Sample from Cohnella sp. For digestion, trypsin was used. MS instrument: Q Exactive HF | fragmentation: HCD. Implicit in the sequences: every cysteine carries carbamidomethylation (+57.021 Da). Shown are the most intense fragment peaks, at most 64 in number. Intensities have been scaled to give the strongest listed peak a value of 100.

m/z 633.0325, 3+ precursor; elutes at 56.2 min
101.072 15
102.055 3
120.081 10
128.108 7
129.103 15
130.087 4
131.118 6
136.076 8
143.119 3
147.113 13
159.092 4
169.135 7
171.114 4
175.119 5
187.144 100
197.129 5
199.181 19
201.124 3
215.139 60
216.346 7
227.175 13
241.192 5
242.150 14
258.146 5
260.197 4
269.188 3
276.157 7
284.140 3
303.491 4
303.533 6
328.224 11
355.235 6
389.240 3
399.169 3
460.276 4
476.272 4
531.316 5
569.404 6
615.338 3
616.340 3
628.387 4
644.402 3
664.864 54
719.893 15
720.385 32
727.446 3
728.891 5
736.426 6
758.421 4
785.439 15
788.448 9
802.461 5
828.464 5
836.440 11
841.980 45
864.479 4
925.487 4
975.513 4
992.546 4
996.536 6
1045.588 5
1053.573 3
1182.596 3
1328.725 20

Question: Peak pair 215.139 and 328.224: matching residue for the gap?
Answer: Gap: 113.085 | Match: leucine or isoleucine (L/I) | Residue mass: 113.084

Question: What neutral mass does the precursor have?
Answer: The expression (m/z − 1.00728) × 3 evaluates to 1896.076 Da.

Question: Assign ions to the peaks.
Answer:
mz,ion
101.072,Q immonium
102.055,E immonium
129.103,y1-H2O
130.087,y1-NH3
147.113,y1
159.092,W immonium
187.144,a2
197.129,b2-H2O
199.181,int LI-CO
215.139,b2
227.175,int LI
242.150,int IQ
258.146,y2-H2O
276.157,y2
284.140,int PW
328.224,b3
355.235,int IIQ
389.240,y3
399.169,int PWD
460.276,y4
531.316,y5
616.340,y11 2+
644.402,y6
664.864,y12 2+
719.893,y13-H2O 2+
720.385,y13-NH3 2+
728.891,y13 2+
785.439,y14 2+
802.461,y8
841.980,y15 2+
1045.588,y10
1328.725,y12

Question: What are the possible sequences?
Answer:
- TLIIQPWDKSALAAIEK (0.99)

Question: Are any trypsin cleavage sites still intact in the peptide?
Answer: Cleavage was missed after K9, for a total of 1.

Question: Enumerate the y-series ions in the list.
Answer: y1, y2, y3, y4, y5, y6, y8, y10, y11, y12, y13, y14 and y15.

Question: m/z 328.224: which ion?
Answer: That's b3 at m/z 328.224, in other words the first 3 residues (TLI), charge 1+.